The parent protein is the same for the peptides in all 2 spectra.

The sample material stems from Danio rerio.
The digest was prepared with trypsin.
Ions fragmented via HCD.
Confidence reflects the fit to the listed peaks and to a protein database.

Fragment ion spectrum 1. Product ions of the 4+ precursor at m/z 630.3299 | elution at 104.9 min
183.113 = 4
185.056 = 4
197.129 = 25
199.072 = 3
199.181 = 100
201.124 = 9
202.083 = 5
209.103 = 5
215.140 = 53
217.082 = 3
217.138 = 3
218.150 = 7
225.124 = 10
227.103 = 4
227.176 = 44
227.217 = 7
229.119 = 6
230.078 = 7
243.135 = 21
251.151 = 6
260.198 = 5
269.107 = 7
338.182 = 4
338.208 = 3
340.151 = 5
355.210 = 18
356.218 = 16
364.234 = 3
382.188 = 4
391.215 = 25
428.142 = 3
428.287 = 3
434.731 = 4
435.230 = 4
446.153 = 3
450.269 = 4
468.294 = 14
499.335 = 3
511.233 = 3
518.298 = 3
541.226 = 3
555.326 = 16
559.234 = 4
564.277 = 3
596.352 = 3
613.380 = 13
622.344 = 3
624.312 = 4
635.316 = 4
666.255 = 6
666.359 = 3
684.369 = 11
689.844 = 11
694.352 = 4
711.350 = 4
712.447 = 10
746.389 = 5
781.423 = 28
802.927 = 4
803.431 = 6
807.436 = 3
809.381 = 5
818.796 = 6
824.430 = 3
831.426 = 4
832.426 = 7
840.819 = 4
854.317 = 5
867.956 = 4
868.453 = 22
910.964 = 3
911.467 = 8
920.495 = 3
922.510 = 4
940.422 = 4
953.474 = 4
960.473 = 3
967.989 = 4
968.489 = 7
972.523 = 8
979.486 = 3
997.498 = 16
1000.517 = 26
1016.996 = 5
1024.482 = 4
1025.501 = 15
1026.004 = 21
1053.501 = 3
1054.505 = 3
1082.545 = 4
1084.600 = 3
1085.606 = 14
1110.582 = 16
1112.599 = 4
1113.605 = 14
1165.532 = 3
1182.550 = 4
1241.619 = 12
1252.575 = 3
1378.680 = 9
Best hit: LLEIDNSELLHMLESPESLHAK - almost certain
Matched peaks: int(SE-H2O) at 199.072, a2 at 199.181, y2-NH3 at 201.124, int(NS) at 202.083, int(HA) at 209.103, int(LE-CO) at 215.140, int(SE) at 217.082, y2 at 218.150, int(LE-H2O) at 225.124, int(PE) at 227.103, b2 at 227.176, int(ID) at 229.119, int(DN) at 230.078, int(LE) at 243.135, int(LH) at 251.151, int(HM) at 269.107, y3-NH3 at 338.182, b3-H2O at 338.208, y3 at 355.210, b3 at 356.218, int(LLH) at 364.234, y7²⁺ at 391.215, y8²⁺ at 434.731, y8²⁺ isotope at 435.230, int(DNSE) at 446.153, y4 at 468.294, int(HMLE) at 511.233, y5 at 555.326, int(PESLH) at 564.277, int(PESLHA) at 635.316, y6-H2O at 666.359, y6 at 684.369, y12²⁺ at 689.844, y13²⁺ at 746.389, y7 at 781.423, y14²⁺ at 802.927, y14²⁺ isotope at 803.431, y8 at 868.453, y16²⁺ at 910.964, y17²⁺ at 967.989, y17²⁺ isotope at 968.489, y9-H2O at 979.486, y9 at 997.498, b18-H2O²⁺ at 1016.996, y18²⁺ at 1025.501, b18²⁺ at 1026.004, b19²⁺ at 1082.545, y10 at 1110.582, y11 at 1241.619, y12 at 1378.680

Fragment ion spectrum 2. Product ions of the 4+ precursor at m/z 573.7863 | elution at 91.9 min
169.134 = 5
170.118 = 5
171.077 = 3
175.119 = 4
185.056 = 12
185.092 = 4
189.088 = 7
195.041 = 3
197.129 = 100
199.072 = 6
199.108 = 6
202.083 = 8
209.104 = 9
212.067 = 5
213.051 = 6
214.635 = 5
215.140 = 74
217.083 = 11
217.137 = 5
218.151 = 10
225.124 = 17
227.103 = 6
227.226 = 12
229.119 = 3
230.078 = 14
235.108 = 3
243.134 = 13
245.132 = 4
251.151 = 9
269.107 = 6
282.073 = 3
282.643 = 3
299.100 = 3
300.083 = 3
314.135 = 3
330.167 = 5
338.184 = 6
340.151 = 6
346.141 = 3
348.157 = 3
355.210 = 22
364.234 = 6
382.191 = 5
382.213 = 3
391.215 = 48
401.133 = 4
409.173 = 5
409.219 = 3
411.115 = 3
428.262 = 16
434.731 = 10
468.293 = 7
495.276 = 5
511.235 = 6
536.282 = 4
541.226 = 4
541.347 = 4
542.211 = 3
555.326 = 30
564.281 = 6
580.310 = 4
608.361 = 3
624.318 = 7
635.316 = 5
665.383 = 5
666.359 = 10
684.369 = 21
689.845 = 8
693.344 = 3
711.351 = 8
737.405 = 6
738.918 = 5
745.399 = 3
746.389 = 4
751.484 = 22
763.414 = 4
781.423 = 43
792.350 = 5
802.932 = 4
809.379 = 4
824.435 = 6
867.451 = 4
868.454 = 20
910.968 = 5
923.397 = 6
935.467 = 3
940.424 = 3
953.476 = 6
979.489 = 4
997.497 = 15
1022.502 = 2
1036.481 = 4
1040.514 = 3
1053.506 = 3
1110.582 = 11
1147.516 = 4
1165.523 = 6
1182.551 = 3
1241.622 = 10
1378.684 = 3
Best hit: EIDNSELLHMLESPESLHAK - almost certain
Matched peaks: int(SP) at 185.092, int(SE-CO) at 189.088, int(SE-H2O) at 199.072, int(PE-CO) at 199.108, int(NS) at 202.083, int(HA) at 209.104, a2 at 215.140, int(SE) at 217.083, int(ML-CO) at 217.137, y2 at 218.151, b2-H2O at 225.124, int(PE) at 227.103, int(ID) at 229.119, int(DN) at 230.078, b2 at 243.134, int(ML) at 245.132, int(LH) at 251.151, int(HM) at 269.107, int(ESP) at 314.135, a3 at 330.167, y3-NH3 at 338.184, b3-H2O at 340.151, y3 at 355.210, int(LLH) at 364.234, int(LHM) at 382.191, y7-H2O²⁺ at 382.213, y7²⁺ at 391.215, int(SLHA) at 409.219, y8²⁺ at 434.731, y4 at 468.293, int(LLHM) at 495.276, int(HMLE) at 511.235, b5-H2O at 541.226, b5-NH3 at 542.211, y5 at 555.326, int(PESLH) at 564.281, int(PESLHA) at 635.316, y6-H2O at 666.359, y6 at 684.369, y12²⁺ at 689.845, y13²⁺ at 746.389, y7-H2O at 763.414, y7 at 781.423, y14²⁺ at 802.932, y15²⁺ at 867.451, y8 at 868.454, y16²⁺ at 910.968, y9-H2O at 979.489, y9 at 997.497, y10 at 1110.582, b10-NH3 at 1165.523, b10 at 1182.551, y11 at 1241.622, y12 at 1378.684

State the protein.
Polyadenylate-binding protein 1-like isoform X1 (pabpc1l, A0AC58G6B4).

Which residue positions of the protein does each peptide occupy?
LLEIDNSELLHMLESPESLHAK (580-601), EIDNSELLHMLESPESLHAK (582-601).

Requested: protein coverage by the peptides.
They cover 22 of 620 residues (4%).